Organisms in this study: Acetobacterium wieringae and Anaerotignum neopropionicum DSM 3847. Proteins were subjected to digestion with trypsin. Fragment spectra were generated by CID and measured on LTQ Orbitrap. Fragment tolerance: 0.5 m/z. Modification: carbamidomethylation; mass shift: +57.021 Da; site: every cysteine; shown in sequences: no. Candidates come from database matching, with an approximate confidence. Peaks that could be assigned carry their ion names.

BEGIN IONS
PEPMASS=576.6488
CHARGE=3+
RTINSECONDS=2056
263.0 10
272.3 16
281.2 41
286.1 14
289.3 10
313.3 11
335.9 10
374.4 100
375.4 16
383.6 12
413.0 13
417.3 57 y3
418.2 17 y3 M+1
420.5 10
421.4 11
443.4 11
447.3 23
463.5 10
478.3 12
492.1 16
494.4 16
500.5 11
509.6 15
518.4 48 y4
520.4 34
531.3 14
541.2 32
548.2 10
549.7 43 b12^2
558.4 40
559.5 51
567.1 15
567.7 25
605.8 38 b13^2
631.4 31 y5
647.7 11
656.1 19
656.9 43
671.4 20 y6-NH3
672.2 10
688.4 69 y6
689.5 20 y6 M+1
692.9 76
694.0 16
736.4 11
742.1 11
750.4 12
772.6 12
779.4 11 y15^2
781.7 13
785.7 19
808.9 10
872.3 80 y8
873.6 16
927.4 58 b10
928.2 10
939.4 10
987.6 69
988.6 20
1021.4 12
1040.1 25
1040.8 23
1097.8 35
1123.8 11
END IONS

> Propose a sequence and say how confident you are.
IGATAEEIAAIGITNQR
P(correct): 0.99

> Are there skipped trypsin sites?
Zero missed sites.